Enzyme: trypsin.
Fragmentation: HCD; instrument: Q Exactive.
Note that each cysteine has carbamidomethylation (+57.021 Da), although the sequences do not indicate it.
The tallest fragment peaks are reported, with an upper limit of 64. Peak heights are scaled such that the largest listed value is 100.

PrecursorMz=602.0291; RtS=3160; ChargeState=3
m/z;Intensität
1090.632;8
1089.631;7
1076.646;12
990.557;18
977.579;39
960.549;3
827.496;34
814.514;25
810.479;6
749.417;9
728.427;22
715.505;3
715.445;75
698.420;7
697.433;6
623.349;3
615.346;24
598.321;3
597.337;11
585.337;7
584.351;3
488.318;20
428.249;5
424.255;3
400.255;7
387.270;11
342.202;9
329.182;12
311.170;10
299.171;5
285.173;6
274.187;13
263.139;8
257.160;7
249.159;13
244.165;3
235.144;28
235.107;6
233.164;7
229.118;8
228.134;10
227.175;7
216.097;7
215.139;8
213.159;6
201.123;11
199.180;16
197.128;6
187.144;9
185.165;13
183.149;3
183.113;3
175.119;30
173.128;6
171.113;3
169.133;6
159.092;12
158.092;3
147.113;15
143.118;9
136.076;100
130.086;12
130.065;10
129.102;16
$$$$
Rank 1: KSALNTLVYVLNTIVR (confidence 99%)
Formula: C82H142N22O23
Calculated monoisotopic mass: 1803.0618 Da
Precursor mass error: +2.0 ppm
Intensity explained: 76%
Observed mass: 1803.065 Da
Stretches of unproven order: K1-L4, N5-T6, L11-N12
Marked peaks: Imm-Y 136.076; y1-NH3 158.092; y1 175.119; internal LV-CO 185.165; internal TL-CO 187.144; internal TL-H2O 197.128; internal LV 213.159; internal TL 215.139; internal NT 216.097; internal LN 228.134; internal VY-CO 235.144; y2-NH3 257.160; internal VY 263.139; y2 274.187; b6-H2O^2 299.171; internal LNT-H2O 311.170; internal LNT 329.182; y3 387.270; b4 400.255; internal NTLV 428.249; y4 488.318; y5-H2O 584.351; y5-NH3 585.337; b6-H2O 597.337; b6-NH3 598.321; b6 615.346; y6-H2O 697.433; y6-NH3 698.420; y6 715.445; b7 728.427; b8-NH3 810.479; y7 814.514; b8 827.496; y8-NH3 960.549; y8 977.579; b9 990.557; y9 1076.646; b10 1089.631; b10 isotope 1090.632